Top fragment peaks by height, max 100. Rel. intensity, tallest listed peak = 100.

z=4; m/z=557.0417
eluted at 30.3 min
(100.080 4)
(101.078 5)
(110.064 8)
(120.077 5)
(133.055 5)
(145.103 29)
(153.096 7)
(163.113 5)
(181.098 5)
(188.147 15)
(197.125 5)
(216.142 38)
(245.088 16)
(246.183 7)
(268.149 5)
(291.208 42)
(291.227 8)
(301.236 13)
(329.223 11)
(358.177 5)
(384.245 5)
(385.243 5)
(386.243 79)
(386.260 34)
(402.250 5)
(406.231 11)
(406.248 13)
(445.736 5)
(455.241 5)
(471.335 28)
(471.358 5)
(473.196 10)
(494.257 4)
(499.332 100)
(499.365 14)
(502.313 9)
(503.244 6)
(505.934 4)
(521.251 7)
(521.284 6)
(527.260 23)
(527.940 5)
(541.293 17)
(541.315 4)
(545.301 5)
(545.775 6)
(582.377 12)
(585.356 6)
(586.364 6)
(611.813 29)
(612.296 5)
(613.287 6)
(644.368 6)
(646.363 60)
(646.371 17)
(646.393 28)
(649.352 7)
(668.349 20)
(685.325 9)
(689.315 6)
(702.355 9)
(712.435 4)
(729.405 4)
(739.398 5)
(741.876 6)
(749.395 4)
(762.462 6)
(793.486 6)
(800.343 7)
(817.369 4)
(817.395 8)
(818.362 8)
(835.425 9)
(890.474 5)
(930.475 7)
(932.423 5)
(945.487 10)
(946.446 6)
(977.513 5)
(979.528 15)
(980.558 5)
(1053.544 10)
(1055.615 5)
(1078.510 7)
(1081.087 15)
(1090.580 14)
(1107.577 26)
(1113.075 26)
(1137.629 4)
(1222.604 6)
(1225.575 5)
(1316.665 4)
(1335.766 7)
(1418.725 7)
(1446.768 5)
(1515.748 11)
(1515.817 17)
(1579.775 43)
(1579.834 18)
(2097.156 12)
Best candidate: [+144.1021]-AIGLM[+15.9949]PM[+15.9949]IDQGEK[+144.1021]DDK[+144.1021] (99%)
Chemical formula: C86[13C]9H161N22[15N]3O31S2; Theoretical neutral mass: 2224.1445 Da; Precursor error: -3.0 ppm; Matched intensity: 33%; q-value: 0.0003; Observed mass: 2224.138 Da; Residues the ladder does not order: A1-L4, G11-D14, D15-K16
Marked peaks:
301.236: a2
358.177: int. LM[+15.9949]P
406.248: y2
471.335: a4
499.332: b4
527.260: y11+++
545.301: y7-H2O++
545.775: y7-NH3++
611.813: y8++
646.371: b5
668.349: y9++
741.876: y10++
890.474: b7
979.528: y6
1090.580: y7-NH3
1107.577: y7
1113.075: precursor++
1222.604: y8
1418.725: y10-CH4SO
1579.775: y11

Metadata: Sample: Arabidopsis thaliana. The sample: material: root; fraction: SCX fraction 48. For digestion, trypsin was used. Which instrument? TripleTOF 5600.